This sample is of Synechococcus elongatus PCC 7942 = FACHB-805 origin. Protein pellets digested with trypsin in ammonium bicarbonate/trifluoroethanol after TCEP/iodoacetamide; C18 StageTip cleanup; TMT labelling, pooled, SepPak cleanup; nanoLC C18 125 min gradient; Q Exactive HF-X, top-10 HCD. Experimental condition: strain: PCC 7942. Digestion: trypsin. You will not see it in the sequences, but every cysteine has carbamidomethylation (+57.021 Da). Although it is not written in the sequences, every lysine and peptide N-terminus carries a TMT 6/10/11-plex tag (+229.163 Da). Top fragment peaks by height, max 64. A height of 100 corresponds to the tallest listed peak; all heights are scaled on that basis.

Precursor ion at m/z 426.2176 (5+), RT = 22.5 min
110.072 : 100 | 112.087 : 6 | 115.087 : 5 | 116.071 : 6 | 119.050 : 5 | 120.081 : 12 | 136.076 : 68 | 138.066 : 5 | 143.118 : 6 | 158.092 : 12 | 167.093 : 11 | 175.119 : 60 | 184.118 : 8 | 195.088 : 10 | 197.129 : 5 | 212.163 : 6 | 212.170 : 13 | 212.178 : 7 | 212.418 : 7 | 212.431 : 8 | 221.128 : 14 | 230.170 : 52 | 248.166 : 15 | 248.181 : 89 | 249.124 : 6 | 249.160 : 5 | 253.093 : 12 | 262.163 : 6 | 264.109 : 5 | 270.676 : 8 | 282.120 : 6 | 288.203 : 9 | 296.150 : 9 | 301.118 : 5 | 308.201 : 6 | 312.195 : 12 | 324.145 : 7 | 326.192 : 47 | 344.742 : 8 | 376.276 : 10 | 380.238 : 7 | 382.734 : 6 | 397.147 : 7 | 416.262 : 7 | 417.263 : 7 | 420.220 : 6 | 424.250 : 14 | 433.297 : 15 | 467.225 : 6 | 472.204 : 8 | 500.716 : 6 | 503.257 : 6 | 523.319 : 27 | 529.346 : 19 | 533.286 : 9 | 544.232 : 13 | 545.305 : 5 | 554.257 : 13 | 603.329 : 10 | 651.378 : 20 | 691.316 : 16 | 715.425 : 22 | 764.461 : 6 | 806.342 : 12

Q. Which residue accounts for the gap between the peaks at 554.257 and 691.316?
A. The difference is 137.059, which corresponds to histidine (H), residue mass 137.059.

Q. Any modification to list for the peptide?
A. Modifications to report: none.

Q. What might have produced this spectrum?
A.
* HGVQLYISGHDHSYER [99%]

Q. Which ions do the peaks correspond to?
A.
110.07 immonium H
112.09 immonium R-NH3
136.08 immonium Y
158.09 y1-NH3
167.09 int(GH-CO)
175.12 y1
184.12 b1(2+)
195.09 int(GH)
230.17 tag ion
253.09 int(HD)
262.16 b3(2+)
264.11 int(SGH-H2O)
282.12 int(SGH)
326.19 b4(2+)
382.73 b5(2+)
397.15 int(SGHD)
424.25 b2
467.23 y3
472.20 y7(2+)
500.72 y8(2+)
523.32 b3
544.23 y9(2+)
554.26 y4
651.38 b4
691.32 y5
764.46 b5
806.34 y6

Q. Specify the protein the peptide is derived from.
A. acid phosphatase (Synpcc7942_0787, Q31Q50), residues 212 to 227.